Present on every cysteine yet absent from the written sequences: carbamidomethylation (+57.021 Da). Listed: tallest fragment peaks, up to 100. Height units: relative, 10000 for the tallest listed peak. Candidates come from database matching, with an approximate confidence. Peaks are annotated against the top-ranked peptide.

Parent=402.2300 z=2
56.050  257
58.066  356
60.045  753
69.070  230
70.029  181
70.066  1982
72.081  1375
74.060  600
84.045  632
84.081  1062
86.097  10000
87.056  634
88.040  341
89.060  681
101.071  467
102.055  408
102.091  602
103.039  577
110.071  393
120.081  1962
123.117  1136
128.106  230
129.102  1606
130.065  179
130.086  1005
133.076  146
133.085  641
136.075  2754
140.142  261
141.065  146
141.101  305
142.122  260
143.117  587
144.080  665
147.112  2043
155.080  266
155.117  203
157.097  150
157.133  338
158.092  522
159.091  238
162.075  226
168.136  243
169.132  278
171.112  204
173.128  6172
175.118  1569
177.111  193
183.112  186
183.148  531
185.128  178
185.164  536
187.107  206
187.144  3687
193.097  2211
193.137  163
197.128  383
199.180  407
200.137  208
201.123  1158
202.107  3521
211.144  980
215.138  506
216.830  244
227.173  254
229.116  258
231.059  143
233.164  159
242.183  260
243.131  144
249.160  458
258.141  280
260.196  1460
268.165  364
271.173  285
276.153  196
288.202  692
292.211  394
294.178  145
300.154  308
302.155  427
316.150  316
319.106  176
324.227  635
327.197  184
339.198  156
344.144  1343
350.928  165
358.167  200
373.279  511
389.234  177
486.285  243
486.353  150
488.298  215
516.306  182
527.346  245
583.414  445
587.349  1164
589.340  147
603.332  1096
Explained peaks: 86.097 imm L/I, 173.128 a2, 147.112 y1, 129.102 y1-H2O, 260.196 y2, 72.081 imm V, 344.144 internal-DDI, 201.123 b2, 603.332 y5, 84.081 imm K-NH3, 130.086 y1-NH3, 74.060 a1, 373.279 y3, 88.040 imm D, 316.150 b3, 242.183 y2-H2O, 183.112 b2-H2O
Rank 1: TVDDIIK
Match confidence: 0.75
Alternatives: TVDDLIK (0.05); TVDDILK (0.05)
Leucine and isoleucine cannot be told apart here.

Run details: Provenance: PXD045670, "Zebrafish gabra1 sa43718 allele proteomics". organism=Danio rerio. Proteomics of whole brain homogenates from zebrafish larvae carrying the gabra1 sa43718 nonsense allele compared with wildtype siblings. Pools of nine brains per genotype with two biological replicates were analysed to find proteins with abnormal expression after loss of gabra1 function. Conditions of this sample: material: whole brain homogenate. The protein sample was treated with trypsin for digestion. What were the spectra measured on? Q Exactive.